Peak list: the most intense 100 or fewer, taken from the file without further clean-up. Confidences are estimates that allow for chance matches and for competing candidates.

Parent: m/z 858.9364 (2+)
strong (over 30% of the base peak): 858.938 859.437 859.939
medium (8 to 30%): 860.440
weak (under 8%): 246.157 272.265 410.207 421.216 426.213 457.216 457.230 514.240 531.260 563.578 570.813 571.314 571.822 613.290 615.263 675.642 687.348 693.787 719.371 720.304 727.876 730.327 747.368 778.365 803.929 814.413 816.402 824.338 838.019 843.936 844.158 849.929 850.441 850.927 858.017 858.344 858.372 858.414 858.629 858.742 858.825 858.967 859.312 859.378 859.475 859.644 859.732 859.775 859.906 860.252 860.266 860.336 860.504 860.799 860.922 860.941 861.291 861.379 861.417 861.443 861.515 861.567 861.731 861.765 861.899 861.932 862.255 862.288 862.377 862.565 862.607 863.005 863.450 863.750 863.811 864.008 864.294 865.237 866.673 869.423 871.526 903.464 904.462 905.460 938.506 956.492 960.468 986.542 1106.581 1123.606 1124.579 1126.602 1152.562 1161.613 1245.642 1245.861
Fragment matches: 246.157: y(2) | 531.260: y(5) | 814.413: y(8) | 570.813: y(11)++ | 727.876: y(14)++ | 747.368: b(7) | 903.464: b(8) | 457.216: y(4)-NH3 | 514.240: y(5)-NH3 | 1123.606: y(11)-NH3 | 719.371: y(14)-NH3++ | 730.327: b(7)-NH3 | 849.929: precursor-H2O++ | 850.441: precursor-NH3++ | 858.938: precursor++ | 571.314: y(11)++ 13C | 571.822: y(11)++ 13C2 | 904.462: b(8) 13C
Assignment: VYGQEAVRPSVGPMAR (very strong, 99%)
Mods: none
Mass error: -11.3 ppm
Share of listed intensity explained: 31%
Backbone bonds with an ion: 6 of 15
Neutral mass: 1715.858 Da

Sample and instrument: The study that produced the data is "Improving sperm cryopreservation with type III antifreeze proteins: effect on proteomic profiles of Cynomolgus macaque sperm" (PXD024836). Recorded for this sample: organism: Macaca fascicularis; material: sperm. The sample was digested using trypsin. MS/MS acquired on timsTOF Pro.